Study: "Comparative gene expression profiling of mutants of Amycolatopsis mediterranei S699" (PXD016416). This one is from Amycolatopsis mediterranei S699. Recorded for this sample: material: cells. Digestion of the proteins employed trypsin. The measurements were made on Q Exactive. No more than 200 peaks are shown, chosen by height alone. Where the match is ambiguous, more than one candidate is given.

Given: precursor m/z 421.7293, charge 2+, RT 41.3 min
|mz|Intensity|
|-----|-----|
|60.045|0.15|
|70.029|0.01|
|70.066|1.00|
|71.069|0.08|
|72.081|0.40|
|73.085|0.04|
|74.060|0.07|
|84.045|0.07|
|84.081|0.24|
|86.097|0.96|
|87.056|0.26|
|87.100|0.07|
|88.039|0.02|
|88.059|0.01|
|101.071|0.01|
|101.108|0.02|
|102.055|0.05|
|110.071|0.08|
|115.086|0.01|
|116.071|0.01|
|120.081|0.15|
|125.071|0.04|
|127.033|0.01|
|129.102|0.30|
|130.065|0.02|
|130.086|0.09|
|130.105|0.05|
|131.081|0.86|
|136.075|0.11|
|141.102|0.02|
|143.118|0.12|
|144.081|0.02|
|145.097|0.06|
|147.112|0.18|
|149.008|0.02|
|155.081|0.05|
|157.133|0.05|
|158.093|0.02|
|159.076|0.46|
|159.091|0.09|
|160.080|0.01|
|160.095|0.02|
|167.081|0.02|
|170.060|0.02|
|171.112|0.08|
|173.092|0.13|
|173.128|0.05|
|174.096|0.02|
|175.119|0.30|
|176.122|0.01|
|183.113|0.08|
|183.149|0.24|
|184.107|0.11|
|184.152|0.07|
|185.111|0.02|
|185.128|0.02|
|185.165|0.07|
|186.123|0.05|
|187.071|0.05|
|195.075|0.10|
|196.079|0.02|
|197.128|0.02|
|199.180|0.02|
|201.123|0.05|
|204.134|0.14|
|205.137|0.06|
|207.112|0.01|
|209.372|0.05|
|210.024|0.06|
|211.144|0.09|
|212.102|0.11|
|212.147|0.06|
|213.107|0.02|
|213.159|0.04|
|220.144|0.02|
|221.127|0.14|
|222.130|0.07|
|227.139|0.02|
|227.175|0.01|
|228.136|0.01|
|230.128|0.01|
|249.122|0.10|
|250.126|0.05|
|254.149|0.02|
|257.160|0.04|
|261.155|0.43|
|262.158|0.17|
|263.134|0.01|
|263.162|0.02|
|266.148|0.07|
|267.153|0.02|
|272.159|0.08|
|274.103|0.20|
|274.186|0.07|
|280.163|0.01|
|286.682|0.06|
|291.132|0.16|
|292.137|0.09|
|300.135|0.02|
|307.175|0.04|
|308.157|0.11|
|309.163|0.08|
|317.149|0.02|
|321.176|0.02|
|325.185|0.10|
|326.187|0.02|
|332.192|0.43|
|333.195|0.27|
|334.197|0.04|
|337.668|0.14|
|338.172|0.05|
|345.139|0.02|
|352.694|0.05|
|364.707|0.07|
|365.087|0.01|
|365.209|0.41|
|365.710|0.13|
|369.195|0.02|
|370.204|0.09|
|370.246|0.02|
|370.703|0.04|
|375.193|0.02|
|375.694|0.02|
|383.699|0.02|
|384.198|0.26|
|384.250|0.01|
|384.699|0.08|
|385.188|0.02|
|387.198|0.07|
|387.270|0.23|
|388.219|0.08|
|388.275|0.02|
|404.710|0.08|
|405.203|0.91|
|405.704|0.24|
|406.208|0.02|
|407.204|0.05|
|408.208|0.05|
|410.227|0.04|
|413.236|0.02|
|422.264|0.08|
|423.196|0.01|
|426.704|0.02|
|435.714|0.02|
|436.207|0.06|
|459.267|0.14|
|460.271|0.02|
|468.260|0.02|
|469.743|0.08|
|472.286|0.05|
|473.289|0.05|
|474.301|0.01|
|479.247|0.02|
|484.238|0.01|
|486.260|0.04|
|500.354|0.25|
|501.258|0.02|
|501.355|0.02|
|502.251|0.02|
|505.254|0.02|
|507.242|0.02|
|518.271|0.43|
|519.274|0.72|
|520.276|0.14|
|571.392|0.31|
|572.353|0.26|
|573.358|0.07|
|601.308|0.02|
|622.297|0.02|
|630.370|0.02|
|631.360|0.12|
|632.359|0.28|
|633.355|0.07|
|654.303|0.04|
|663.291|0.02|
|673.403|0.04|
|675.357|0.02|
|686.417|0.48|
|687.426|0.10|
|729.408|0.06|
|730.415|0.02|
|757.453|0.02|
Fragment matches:
70.07  Imm-P
71.07  Imm-P isotope
84.08  Imm-K-NH3
86.10  Imm-L/I
87.06  a(1)
87.10  Imm-L/I isotope
88.06  a(1) isotope
101.11  Imm-K
129.10  y(1)-H2O
130.09  y(1)-NH3
130.11  y(1)-H2O isotope
147.11  y(1)
159.09  Imm-W
160.10  Imm-W isotope
184.11  a(2)
185.11  a(2) isotope
186.12  y(2)-H2O
195.08  b(2)-NH3
196.08  b(2)-NH3 isotope
204.13  y(2)
212.10  b(2)
213.11  b(2) isotope
261.16  y(3)
262.16  y(3) isotope
263.16  y(3) 2nd isotope
307.18  b(3)-H2O
308.16  b(3)-NH3
325.19  b(3)
326.19  b(3) isotope
332.19  y(4)
364.71  y(7)++
468.26  PLWA internal
518.27  y(5)
622.30  b(6)-NH3
631.36  y(6)
Ranked matches: {"NPLWAGGK": "almost certain"}
PTMs: none | Elemental formula: C39H59N11O10 | Calculated mass: 841.4446 Da | Mass error: -0.7 ppm | Source protein: Dipeptide/oligopeptide ABC transporter periplasmic protein (RAM_41245, A0A9R0P5V1) | Location: 274-281 | Residues whose order the peaks leave open: none